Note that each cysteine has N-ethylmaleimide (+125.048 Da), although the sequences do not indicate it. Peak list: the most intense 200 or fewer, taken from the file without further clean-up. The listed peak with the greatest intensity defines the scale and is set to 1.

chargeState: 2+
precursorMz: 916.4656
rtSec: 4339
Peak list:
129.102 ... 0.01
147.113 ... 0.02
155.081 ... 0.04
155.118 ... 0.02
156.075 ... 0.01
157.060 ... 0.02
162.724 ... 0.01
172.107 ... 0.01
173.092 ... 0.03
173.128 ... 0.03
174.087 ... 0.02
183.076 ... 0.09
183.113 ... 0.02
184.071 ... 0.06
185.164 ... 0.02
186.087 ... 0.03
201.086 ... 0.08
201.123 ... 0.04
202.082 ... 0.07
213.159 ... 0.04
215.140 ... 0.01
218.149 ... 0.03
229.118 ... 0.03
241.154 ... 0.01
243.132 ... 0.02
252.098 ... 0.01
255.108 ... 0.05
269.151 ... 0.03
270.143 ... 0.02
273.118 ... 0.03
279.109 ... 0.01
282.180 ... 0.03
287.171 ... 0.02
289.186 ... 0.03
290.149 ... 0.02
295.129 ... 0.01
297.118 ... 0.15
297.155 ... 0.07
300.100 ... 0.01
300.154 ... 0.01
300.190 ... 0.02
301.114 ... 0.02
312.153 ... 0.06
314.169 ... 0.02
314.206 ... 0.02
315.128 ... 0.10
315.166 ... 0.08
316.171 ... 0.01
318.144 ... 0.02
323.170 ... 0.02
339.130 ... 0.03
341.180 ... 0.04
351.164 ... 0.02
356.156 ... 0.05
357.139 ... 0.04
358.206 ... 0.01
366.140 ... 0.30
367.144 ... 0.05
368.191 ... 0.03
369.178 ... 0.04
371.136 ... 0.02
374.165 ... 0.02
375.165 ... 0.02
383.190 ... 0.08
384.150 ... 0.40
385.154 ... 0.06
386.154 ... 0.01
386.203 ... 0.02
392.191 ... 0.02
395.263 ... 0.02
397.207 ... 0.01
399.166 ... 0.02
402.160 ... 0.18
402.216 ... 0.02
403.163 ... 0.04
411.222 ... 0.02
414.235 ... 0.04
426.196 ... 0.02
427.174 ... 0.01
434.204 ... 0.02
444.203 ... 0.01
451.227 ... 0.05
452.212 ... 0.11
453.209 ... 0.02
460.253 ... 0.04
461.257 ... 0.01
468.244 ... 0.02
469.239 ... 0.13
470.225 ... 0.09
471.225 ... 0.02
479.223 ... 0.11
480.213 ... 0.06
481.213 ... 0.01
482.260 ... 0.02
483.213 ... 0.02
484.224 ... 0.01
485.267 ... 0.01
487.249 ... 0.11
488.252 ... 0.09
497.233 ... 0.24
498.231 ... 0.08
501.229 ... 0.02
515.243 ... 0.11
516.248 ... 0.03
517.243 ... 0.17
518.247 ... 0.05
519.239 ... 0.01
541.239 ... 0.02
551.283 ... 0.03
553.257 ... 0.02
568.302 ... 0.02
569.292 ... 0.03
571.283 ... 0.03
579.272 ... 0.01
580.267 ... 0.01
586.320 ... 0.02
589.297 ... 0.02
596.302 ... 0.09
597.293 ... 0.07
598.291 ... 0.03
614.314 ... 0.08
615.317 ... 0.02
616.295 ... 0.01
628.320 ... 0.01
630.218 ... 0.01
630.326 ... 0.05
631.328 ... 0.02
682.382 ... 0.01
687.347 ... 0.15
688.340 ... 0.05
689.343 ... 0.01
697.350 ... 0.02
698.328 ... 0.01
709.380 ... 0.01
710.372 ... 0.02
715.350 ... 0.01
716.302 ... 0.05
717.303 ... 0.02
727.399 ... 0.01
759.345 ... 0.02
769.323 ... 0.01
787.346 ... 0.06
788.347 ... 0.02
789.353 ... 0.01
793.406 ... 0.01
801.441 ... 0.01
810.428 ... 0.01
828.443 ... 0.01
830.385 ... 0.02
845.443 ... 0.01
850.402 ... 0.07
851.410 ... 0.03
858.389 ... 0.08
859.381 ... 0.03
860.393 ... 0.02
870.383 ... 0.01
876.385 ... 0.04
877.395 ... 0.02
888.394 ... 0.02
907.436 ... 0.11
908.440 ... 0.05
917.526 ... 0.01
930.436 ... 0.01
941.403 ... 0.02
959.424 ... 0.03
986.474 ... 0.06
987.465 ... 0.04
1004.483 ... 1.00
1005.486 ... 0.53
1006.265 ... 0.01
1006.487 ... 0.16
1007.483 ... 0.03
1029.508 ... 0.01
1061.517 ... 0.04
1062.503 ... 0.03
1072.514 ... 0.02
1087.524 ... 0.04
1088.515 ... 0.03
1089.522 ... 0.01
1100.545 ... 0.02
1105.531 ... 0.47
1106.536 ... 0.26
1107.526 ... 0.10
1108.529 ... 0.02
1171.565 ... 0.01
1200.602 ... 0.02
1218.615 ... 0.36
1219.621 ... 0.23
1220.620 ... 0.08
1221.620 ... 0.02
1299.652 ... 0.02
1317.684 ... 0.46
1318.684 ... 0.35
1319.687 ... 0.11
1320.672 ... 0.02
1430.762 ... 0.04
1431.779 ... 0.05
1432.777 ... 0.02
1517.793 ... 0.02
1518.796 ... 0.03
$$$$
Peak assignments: 147.113 = y1 +K; 218.149 = y2 +A; 289.186 = y3 +A; 517.243 = y4 +C; 630.326 = y5 +L; 687.347 = y6 +G; 850.402 = y7 +Y; 907.436 = y8 +G; 1004.483 = y9 +P; 1105.531 = y10 +T; 1218.615 = y11 +I; 1317.684 = y12 +V; 1430.762 = y13 +I; 1517.793 = y14 +S; 201.086 = b2 +EA; 315.128 = b3 +N; 402.160 = b4 +S; 515.243 = b5 +I; 614.314 = b6 +V; 727.399 = b7 +I; 828.443 = b8 +T; 129.102 = y1-H2O; 201.123 = y2-NH3; 987.465 = y9-NH3; 1087.524 = y10-H2O; 1200.602 = y11-H2O; 183.076 = b2-H2O; 297.118 = b3-H2O; 384.150 = b4-H2O; 497.233 = b5-H2O; 596.302 = b6-H2O; 709.380 = b7-H2O; 710.372 = b7-NH3; 810.428 = b8-H2O; 173.092 = a2; 374.165 = a4; 487.249 = a5; 586.320 = a6; 155.081 = int PG; 174.087 = int NS-CO; 184.071 = int NS-H2O; 185.164 = int IV-CO; 186.087 = int AN; 202.082 = int NS; 213.159 = int IV; 215.140 = int IT; 255.108 = int ANS-H2O; 273.118 = int ANS; 282.180 = int SIV-H2O; 297.155 = int NSI-H2O; 300.100 = int CA; 300.190 = int SIV; 314.206 = int VIT; 315.166 = int NSI; 318.144 = int PGY; 371.136 = int CAA; 375.165 = int PGYG; 386.203 = int ANSI; 399.166 = int GLC; 414.235 = int NSIV; 484.224 = int LCAA; 488.252 = int PGYGL; 716.302 = int PGYGLC; 316.171 = int NSI iso1; 385.154 = b4-H2O iso1; 386.154 = b4-H2O iso2; 403.163 = b4 iso1; 516.248 = b5 iso1; 518.247 = y4 iso1; 615.317 = b6 iso1; 631.328 = y5 iso1; 717.303 = int PGYGLC iso1; 851.410 = y7 iso1; 908.440 = y8 iso1; 1005.486 = y9 iso1; 1006.487 = y9 iso2; 1007.483 = y9 iso3; 1106.536 = y10 iso1; 1219.621 = y11 iso1; 1220.620 = y11 iso2; 1221.620 = y11 iso3; 1318.684 = y12 iso1; 1319.687 = y12 iso2; 1518.796 = y14 iso1
Peptide call: EANSIVITPGYGLCAAK (confidence 99%)
PTMs: only the fixed ones
Chemical formula: C81H130N20O26S
Theoretical neutral mass: 1830.9186 Da
Error: -1.1 ppm
Explained intensity: 70%
Bonds covered: 15 of 16
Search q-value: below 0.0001
Protein match: proton-translocating NAD(P)(+) transhydrogenase (Nnt, A0A8I6A0P0)
Residues: 978-994
Taxon: Rattus norvegicus
Precursor neutral mass: 1830.917 Da
Residues the ladder does not order: E1-A2

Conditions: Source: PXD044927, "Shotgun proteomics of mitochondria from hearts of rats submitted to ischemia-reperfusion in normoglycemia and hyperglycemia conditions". The sample analysed here came from Rattus norvegicus. Digestion was done with trypsin. Instrument = Q Exactive HF.